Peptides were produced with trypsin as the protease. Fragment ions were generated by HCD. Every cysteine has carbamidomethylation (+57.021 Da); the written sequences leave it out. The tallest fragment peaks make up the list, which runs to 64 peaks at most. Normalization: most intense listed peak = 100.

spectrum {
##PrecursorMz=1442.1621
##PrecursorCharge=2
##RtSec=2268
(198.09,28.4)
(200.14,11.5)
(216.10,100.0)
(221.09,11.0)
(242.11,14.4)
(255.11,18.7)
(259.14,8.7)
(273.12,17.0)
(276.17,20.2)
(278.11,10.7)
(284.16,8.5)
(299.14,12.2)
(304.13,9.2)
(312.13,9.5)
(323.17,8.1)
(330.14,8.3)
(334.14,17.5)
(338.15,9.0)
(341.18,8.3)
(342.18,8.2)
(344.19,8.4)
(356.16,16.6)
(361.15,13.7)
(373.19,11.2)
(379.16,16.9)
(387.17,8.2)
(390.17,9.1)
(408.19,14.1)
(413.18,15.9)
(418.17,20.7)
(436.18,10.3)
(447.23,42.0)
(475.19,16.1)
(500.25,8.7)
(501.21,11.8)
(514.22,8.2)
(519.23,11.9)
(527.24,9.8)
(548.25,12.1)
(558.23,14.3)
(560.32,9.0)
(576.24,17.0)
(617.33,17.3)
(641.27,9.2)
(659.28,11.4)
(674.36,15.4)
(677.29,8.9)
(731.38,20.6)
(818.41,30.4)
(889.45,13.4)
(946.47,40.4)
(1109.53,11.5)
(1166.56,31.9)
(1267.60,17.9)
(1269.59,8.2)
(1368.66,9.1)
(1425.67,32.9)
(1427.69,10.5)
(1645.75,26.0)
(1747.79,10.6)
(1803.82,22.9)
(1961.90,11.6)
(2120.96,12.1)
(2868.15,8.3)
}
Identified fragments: 276.17 -> y2 +TR, 447.23 -> y4 +GN, 560.32 -> y5 +I, 617.33 -> y6 +G, 674.36 -> y7 +G, 731.38 -> y8 +G, 818.41 -> y9 +S, 889.45 -> y10 +A, 946.47 -> y11 +G, 1109.53 -> y12 +Y, 1166.56 -> y13 +G, 1267.60 -> y14 +T, 1368.66 -> y15 +T, 1425.67 -> y16 +G, 1645.75 -> y18 +GY, 1803.82 -> y20 +GT, 1961.90 -> y22 +GT, 216.10 -> b2 +TN, 259.14 -> y2-NH3, 373.19 -> y3-NH3, 198.09 -> b2-H2O, 221.09 -> GY internal, 255.11 -> GNT-H2O internal, 273.12 -> GNT internal, 278.11 -> GYG internal, 342.18 -> NIGG internal, 379.16 -> GTGY internal
Putative peptide: TNIGGTGYGTGTGTGYGTTGYGASGGGIGNTR (0.99)
Modifications: none
Monoisotopic mass: 2882.3067 Da
Precursor error: +1.0 ppm